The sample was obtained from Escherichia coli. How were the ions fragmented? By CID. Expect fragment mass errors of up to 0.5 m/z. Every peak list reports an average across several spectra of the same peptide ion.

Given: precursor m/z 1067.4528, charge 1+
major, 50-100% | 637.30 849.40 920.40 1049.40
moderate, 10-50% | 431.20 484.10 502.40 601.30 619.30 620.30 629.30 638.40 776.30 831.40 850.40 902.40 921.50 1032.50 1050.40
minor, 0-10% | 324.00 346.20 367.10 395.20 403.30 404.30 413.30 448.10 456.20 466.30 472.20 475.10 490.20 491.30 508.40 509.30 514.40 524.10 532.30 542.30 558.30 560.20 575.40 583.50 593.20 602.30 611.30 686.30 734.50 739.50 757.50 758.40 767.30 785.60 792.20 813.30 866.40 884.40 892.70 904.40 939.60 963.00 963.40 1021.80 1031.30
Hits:
1. YKSEEPDAE	99%
Mods: none
Formula: C45H66N10O20
Calculated monoisotopic mass: 1066.4455 Da
Protein match: Glutaredoxin 4 (grxD, P0AC69)
Protein positions: 107-115
Assignments: y4 = 431.20 | b5-H2O = 619.30 | b5-H2O iso1 = 620.30 | b5 = 637.30 | b5 iso1 = 638.40 | y7 = 776.30 | b7-H2O = 831.40 | b7 = 849.40 | b7 iso1 = 850.40 | b8-H2O = 902.40 | b8 = 920.40 | b8 iso1 = 921.50 | prec-H2O = 1049.40